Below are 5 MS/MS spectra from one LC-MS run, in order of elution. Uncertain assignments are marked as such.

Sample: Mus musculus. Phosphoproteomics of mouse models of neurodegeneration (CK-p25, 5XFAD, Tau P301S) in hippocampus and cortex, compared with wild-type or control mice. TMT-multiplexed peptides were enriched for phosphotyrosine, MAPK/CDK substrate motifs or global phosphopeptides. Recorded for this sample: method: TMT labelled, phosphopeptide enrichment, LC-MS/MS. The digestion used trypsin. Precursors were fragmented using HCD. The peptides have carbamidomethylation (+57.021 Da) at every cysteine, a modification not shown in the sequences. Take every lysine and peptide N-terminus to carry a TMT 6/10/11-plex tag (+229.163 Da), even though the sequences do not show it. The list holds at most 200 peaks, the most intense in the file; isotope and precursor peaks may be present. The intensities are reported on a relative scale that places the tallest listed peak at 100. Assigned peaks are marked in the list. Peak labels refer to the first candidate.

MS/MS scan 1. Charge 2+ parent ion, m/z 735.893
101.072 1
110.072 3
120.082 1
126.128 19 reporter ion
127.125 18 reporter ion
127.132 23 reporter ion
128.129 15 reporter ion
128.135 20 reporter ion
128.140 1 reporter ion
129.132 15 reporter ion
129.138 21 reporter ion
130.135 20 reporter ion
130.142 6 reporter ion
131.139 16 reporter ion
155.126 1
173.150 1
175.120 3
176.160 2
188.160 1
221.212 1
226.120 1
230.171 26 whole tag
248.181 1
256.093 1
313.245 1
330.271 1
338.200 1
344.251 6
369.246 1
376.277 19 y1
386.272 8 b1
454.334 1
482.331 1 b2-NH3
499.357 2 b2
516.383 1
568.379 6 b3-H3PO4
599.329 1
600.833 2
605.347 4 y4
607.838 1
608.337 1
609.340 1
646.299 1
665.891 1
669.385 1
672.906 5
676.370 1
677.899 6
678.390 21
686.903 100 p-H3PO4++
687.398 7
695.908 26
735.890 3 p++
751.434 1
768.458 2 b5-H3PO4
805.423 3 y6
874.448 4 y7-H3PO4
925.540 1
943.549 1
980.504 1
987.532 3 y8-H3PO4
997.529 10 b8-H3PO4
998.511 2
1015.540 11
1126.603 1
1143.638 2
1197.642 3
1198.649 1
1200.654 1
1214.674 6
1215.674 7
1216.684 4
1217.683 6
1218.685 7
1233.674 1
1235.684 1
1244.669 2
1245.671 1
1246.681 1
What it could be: {"RLS(+79.97)AEGGDK": "99%"}

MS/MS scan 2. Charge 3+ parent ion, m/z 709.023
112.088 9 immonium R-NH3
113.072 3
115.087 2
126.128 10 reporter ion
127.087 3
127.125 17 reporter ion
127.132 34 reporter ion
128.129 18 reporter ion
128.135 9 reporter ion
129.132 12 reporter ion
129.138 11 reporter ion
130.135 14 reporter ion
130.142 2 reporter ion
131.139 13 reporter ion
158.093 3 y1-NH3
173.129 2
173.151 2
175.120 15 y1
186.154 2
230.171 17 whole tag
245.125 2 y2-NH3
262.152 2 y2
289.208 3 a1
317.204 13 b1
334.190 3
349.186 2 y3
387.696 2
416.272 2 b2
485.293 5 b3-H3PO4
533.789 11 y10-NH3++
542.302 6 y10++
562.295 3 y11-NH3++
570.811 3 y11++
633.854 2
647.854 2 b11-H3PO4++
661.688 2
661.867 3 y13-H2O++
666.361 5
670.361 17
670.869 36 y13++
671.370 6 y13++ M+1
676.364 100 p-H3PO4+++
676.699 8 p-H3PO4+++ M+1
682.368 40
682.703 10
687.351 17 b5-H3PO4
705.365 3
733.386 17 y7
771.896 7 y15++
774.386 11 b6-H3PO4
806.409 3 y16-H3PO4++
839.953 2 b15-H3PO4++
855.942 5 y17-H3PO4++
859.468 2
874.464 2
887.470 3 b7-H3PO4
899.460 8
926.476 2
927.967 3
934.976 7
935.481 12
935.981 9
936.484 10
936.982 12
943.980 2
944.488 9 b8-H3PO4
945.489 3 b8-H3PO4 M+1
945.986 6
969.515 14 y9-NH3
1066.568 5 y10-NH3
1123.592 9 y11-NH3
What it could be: {"SVS(+79.97)SDSLGPPRPVSTSSR": "90%", "SVSSDS(+79.97)LGPPRPVSTSSR": "5%"}

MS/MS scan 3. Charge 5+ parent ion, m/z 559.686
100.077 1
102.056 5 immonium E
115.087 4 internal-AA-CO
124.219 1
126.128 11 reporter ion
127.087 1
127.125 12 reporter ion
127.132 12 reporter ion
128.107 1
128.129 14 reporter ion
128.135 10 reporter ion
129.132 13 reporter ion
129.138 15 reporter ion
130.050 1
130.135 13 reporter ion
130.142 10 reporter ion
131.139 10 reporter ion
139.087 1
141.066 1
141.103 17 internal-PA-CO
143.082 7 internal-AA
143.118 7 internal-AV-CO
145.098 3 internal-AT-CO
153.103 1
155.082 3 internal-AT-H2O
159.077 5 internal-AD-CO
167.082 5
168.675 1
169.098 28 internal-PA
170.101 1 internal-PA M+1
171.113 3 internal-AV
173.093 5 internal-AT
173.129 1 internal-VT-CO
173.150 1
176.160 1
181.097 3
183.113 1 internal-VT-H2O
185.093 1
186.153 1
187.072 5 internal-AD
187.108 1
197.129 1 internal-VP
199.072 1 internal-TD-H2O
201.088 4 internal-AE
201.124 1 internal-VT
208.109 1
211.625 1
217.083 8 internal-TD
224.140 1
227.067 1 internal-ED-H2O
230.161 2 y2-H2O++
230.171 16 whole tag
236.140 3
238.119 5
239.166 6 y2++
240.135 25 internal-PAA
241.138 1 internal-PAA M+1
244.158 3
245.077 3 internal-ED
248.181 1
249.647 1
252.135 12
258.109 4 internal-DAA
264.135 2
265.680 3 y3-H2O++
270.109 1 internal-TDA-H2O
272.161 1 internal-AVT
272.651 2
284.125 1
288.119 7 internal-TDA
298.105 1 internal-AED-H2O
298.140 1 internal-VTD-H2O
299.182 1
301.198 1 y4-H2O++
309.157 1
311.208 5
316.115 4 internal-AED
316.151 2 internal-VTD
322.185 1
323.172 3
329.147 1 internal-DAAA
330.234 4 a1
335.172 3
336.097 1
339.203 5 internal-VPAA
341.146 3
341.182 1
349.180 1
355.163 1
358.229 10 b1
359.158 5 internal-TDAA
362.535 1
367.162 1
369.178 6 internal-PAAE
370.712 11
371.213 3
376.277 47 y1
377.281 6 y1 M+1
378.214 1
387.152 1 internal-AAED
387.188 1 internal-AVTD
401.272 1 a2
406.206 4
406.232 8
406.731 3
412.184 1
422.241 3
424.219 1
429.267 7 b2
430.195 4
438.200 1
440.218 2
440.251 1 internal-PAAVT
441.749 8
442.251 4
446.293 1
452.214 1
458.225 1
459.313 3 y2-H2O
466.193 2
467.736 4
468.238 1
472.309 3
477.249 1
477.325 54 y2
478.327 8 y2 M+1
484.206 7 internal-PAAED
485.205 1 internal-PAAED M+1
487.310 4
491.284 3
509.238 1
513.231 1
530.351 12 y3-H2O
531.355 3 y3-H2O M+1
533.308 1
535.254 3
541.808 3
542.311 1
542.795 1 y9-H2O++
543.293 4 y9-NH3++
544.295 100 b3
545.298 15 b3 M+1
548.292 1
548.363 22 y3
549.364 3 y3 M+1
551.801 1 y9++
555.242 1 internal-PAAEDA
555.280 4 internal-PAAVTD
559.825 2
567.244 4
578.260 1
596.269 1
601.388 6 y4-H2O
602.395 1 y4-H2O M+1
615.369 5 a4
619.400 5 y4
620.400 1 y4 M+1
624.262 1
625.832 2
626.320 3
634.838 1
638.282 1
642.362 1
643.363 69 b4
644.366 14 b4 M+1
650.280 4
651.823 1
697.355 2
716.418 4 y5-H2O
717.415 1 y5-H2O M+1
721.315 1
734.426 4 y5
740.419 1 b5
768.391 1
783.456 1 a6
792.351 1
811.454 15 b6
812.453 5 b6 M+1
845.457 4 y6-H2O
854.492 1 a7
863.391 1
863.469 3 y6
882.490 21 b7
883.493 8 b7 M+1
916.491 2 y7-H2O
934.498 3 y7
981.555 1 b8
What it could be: {"QADVPAAVTDAAATT(+79.97)PAAEDAATK": "80%", "QADVPAAVTDAAAT(+79.97)TPAAEDAATK": "15%"}

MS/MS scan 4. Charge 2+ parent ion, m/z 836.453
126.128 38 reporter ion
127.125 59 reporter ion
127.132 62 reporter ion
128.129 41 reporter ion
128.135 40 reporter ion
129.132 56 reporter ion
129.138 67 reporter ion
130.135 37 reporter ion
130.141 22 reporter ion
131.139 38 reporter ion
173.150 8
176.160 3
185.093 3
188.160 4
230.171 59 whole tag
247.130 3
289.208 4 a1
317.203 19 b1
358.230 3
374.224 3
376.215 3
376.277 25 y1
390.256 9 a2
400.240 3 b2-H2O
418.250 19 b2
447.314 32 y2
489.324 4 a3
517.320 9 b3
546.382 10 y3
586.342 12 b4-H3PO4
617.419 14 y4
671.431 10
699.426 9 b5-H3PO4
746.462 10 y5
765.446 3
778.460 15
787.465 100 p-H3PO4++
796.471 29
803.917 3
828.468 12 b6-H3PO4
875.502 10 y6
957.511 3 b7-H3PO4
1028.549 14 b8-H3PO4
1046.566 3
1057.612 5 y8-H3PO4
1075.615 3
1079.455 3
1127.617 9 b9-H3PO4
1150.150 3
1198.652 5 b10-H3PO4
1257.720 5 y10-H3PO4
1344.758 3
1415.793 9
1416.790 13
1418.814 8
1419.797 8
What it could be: {"STVS(+79.97)IEEAVAK": "99%"}

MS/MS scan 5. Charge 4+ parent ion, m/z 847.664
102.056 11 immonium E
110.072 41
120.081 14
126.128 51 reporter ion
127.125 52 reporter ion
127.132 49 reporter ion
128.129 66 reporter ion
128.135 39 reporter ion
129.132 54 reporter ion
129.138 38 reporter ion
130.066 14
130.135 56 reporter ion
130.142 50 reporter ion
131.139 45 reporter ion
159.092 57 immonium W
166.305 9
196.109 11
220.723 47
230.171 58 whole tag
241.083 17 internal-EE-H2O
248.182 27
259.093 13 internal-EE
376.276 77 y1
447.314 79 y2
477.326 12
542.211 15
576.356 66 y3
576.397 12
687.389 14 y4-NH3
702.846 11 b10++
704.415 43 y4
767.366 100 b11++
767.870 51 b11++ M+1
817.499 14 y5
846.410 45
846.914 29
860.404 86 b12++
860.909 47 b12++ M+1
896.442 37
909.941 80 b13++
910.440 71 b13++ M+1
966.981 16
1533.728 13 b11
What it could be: {"SSQSERELEEEWVIVS(+79.97)DEEIQEAK": "90%"}